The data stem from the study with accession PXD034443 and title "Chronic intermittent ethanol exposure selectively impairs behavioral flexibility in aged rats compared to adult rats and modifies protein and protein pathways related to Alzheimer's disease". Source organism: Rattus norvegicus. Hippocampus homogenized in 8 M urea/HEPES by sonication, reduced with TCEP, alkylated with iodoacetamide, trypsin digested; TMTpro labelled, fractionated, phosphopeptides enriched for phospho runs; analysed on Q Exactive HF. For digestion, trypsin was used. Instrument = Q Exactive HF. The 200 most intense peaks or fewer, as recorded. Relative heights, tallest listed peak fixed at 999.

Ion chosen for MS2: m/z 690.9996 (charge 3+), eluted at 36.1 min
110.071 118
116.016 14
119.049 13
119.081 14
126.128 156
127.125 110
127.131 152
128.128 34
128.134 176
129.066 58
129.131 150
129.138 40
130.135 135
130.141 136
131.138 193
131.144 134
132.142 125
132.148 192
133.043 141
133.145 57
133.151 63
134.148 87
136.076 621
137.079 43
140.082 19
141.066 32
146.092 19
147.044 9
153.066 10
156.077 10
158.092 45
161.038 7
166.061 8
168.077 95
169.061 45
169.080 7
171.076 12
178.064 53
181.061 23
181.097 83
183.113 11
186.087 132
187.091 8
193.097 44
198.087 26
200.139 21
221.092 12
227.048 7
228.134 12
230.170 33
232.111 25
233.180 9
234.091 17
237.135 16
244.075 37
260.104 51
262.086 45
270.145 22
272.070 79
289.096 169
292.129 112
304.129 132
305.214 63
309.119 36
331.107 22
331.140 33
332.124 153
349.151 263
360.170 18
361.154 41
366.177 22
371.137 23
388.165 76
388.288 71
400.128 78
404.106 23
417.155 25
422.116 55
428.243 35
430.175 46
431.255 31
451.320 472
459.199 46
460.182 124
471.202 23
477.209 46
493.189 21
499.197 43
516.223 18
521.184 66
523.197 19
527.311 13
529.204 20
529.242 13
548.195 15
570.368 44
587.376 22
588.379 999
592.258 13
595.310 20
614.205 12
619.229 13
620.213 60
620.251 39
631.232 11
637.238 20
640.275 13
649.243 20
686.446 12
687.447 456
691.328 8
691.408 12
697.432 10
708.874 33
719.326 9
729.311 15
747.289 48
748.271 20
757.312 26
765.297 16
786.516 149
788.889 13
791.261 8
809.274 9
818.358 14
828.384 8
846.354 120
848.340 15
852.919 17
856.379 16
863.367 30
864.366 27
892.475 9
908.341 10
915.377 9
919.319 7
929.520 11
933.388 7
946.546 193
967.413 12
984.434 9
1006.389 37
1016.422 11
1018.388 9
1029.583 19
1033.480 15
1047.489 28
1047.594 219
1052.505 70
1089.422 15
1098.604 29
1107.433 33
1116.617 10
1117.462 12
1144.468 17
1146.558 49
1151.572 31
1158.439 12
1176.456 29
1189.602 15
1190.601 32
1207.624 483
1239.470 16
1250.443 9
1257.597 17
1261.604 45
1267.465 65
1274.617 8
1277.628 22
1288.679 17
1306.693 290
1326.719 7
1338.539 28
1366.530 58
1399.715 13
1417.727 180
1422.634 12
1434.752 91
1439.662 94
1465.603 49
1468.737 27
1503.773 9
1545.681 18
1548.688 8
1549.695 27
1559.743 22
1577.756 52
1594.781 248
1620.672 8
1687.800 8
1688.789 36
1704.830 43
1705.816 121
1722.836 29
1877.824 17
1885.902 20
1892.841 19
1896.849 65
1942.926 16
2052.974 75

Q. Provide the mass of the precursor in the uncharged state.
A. It is 2069.977 Da, since (m/z − 1.00728) × 3 gives that value.

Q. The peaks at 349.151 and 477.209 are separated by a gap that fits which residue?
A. The difference is 128.058, which corresponds to glutamine (Q), residue mass 128.059.

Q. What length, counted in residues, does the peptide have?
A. The peptide is 14 residues long.

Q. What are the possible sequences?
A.
1. QGYQC[Carbamidomethyl]QVC[Carbamidomethyl]TC[Carbamidomethyl]VVHK[TMTpro] [0.99]

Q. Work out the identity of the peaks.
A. 110.071 is imm H, 126.128 is reporter ion, 127.125 is reporter ion, 127.131 is reporter ion, 128.128 is reporter ion, 128.134 is reporter ion, 129.131 is reporter ion, 129.138 is reporter ion, 130.135 is reporter ion, 130.141 is reporter ion, 131.138 is reporter ion, 131.144 is reporter ion, 132.142 is reporter ion, 132.148 is reporter ion, 133.043 is imm C(cam), 133.145 is reporter ion, 133.151 is reporter ion, 134.148 is reporter ion, 136.076 is imm Y, 137.079 is imm Y 13C, 158.092 is a2, 168.077 is b2-18, 169.061 is b2-17, 169.080 is b2-18 13C, 186.087 is b2, 187.091 is b2 13C, 193.097 is int GY-28, 200.139 is int QV-28, 221.092 is int GY, 228.134 is int QV, 232.111 is int VC[Carbamidomethyl]-28, 234.091 is int C[Carbamidomethyl]T-28, 237.135 is int VH, 244.075 is int C[Carbamidomethyl]T-18, 260.104 is int VC[Carbamidomethyl], 262.086 is int C[Carbamidomethyl]T, 289.096 is int QC[Carbamidomethyl], 292.129 is int YQ, 305.214 is tag ion, 331.140 is b3-18, 332.124 is b3-17, 349.151 is b3, 361.154 is int VC[Carbamidomethyl]T, 388.165 is int C[Carbamidomethyl]QV, 404.106 is int C[Carbamidomethyl]TC[Carbamidomethyl]-18, 417.155 is int QC[Carbamidomethyl]Q, 422.116 is int C[Carbamidomethyl]TC[Carbamidomethyl], 451.320 is y1, 459.199 is b4-18, 460.182 is b4-17, 477.209 is b4, 516.223 is int QC[Carbamidomethyl]QV, 521.184 is int VC[Carbamidomethyl]TC[Carbamidomethyl], 548.195 is int C[Carbamidomethyl]QVC[Carbamidomethyl], 570.368 is y2-18, 588.379 is y2, 595.310 is y7-18^2, 619.229 is b5-18, 620.213 is b5-17, 637.238 is b5, 687.447 is y3, 708.874 is y9-18^2, 747.289 is b6-18, 748.271 is b6-17, 765.297 is b6, 786.516 is y4, 788.889 is y10-18^2, 846.354 is b7-18, 852.919 is y11-18^2, 929.520 is y5-17, 946.546 is y5, 1006.389 is b8-18, 1029.583 is y6-18, 1047.594 is y6, 1107.433 is b9-18, 1190.601 is y7-17, 1207.624 is y7, 1267.465 is b10-18, 1288.679 is y8-18, 1306.693 is y8, 1366.530 is b11-18, 1417.727 is y9-17, 1434.752 is y9, 1465.603 is b12-18, 1577.756 is y10-17, 1594.781 is y10, 1620.672 is b13, 1704.830 is y11-18, 1705.816 is y11-17, 1722.836 is y11, 1885.902 is y12, 1942.926 is y13

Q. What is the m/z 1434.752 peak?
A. The ion y9 accounts for m/z 1434.752: the last 9 residues (QVCTCVVHK), charge 1+.

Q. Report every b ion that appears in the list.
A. b2, b3, b4, b5, b6 and b13.

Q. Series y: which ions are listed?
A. y1, y2, y3, y4, y5, y6, y7, y8, y9, y10, y11, y12 and y13.

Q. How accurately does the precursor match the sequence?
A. We calculate m/z 690.9996, so the error is 0.0 ppm.